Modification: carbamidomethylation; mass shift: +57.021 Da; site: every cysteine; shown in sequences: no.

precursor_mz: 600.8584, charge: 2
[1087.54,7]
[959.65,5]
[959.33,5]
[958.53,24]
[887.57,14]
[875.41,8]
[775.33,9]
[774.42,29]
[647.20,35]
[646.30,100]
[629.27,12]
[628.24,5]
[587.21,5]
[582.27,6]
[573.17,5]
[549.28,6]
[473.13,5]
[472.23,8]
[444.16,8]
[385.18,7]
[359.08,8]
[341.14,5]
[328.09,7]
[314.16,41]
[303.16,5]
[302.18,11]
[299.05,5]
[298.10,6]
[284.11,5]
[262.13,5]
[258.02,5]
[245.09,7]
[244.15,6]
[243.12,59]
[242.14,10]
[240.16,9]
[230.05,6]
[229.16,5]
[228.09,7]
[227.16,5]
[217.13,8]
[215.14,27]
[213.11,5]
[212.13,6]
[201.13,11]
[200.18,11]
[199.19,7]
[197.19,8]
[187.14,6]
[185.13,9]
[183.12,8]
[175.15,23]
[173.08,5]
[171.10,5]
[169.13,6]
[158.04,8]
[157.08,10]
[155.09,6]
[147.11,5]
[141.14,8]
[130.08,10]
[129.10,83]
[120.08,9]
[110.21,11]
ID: IEALKPFGGIR (secure, 99%)
Chemical formula: C56H93N15O14 | Theoretical neutral mass: 1199.7026 Da | Share of listed intensity explained: 51% | Bond coverage: 7 of 10 | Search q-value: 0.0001 | Source protein: Xaa-Pro dipeptidase (pepQ, Q8X8I1) | Measured neutral mass: 1199.702 Da | Residues the ladder does not order: F7-I10
Annotated peaks:
- 646.30: y(6)
- 243.12: b(2)
- 314.16: b(3)
- 647.20: y(6) 13C
- 774.42: y(7)
- 215.14: a(2)
- 958.53: y(9)
- 175.15: y(1)
- 887.57: y(8)
- 629.27: y(6)-17
- 157.08: y(1)-18
- 775.33: y(7) 13C
- 120.08: imm. F
- 328.09: y(3)-17
- 1087.54: y(10)
- 385.18: y(4)-17
- 549.28: y(5)

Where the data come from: Biological source: Escherichia coli. Recorded for this sample: material: cells. Digestion: trypsin. Acquisition instrument: Orbitrap Fusion Lumos. Fragments were measured at unit resolution, so match them within 0.5 m/z.